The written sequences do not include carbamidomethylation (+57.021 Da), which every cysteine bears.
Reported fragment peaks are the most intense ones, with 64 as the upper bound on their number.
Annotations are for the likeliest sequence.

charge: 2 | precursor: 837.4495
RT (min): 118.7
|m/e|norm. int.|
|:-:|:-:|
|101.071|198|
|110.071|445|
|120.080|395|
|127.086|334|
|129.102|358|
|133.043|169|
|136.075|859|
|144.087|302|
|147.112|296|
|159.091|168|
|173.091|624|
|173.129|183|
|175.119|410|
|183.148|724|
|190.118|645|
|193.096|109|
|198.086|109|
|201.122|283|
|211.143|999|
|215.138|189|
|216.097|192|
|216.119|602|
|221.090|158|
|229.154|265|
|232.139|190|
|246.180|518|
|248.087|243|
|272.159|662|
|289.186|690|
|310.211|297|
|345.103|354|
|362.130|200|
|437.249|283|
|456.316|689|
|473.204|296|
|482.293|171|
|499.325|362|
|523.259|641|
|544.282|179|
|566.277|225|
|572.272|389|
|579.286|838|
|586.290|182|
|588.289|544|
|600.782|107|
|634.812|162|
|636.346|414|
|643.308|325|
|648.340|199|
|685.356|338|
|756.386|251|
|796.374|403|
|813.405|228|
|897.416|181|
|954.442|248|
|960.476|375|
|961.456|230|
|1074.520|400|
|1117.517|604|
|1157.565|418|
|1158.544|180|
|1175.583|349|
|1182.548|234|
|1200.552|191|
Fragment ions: no ion series assigned
Likeliest peptide: no reliable match

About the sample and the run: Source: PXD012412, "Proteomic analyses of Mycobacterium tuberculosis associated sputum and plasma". The study's record names Mycobacterium tuberculosis and Homo sapiens. Conditions of this sample: extract: FASP tryptic digest. For digestion, trypsin was used. How were the spectra acquired? On Q Exactive, using HCD.